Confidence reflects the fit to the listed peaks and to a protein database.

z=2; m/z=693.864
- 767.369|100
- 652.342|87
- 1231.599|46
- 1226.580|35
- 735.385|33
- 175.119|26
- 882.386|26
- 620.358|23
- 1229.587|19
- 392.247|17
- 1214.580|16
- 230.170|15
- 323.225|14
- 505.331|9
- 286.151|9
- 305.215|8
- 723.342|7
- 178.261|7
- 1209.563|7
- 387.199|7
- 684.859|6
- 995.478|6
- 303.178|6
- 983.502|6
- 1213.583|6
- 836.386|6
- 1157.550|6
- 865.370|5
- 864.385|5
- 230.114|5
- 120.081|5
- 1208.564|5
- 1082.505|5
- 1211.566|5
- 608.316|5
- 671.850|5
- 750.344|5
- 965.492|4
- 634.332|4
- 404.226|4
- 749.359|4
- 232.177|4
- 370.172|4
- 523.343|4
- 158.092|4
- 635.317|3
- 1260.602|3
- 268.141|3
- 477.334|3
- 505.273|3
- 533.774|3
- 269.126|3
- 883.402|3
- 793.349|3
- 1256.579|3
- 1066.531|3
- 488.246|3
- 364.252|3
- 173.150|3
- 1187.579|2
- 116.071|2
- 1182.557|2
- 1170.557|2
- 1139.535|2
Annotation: 175.12 [y1] | 303.18 [y2] | 404.23 [y3] | 505.27 [y4] | 652.34 [y5] | 767.37 [y6] | 995.48 [y8] | 392.25 [b1] | 505.33 [b2] | 620.36 [b3] | 735.39 [b4] | 983.50 [b6] | 158.09 [y1-NH3] | 286.15 [y2-NH3] | 387.20 [y3-NH3] | 488.25 [y4-NH3] | 634.33 [y5-H2O] | 635.32 [y5-NH3] | 749.36 [y6-H2O] | 750.34 [y6-NH3] | 864.39 [y7-H2O] | 865.37 [y7-NH3] | 965.49 [b6-H2O] | 1066.53 [b7-H2O] | 364.25 [a1] | 477.33 [a2] | 684.86 [parent-H2O++] | 230.11 [internal-TQ] | 120.08 [immonium F] | 305.22 [tag ion]
Assignment: [TMTpro]-SLN[Deamidated]DFTTQR
Match confidence: 99%
Lower-ranked matches: none
Modified residues: a TMTpro tag on the N-terminus and deamidation on N3; Monoisotopic mass: 1385.7111 Da; Bond coverage: 8 of 8; Observed mass: 1385.713 Da; Order not fixed by the main ion series: none

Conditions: The sample analysed here came from Mus musculus. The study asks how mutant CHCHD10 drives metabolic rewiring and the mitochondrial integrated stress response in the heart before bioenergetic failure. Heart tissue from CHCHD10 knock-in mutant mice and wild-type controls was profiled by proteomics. Conditions of this sample: material: heart. The digesting enzyme was trypsin. Acquired on Orbitrap Fusion Lumos with HCD.